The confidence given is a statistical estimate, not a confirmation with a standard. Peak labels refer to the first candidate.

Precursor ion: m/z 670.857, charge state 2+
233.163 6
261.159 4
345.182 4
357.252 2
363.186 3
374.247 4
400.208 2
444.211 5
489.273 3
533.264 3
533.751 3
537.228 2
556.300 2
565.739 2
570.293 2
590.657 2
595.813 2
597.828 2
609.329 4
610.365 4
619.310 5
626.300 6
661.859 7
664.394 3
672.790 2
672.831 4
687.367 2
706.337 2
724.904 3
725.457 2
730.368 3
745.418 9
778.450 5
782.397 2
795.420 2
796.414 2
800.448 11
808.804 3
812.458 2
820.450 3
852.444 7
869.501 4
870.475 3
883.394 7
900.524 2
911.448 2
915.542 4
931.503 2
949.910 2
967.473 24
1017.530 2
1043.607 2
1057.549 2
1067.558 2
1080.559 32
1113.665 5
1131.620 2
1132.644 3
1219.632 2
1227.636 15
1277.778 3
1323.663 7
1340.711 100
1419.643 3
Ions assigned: {"363.186": "y3", "609.329": "y5", "795.420": "y6", "852.444": "y7", "967.473": "y8", "1080.559": "y9", "1227.636": "y10", "261.159": "b2", "374.247": "b3", "489.273": "b4", "345.182": "y3-H2O", "233.163": "a2", "661.859": "precursor-H2O^2+", "1340.711": "precursor"}
Top candidate: LFIDGK[Carboxymethyl]FVESK
Assignment confidence: leaning
Next best: -
Neutral mass: 1339.699 Da

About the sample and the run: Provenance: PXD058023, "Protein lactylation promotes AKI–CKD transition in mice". Source organism: Mus musculus. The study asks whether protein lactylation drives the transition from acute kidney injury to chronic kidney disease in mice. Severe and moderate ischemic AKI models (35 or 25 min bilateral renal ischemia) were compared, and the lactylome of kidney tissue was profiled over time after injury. Sample details: material: kidney. The enzyme used for digestion was trypsin. The instrument was timsTOF Pro. Multiply charged fragments may be listed at their singly charged m/z, since the data were charge-deconvoluted.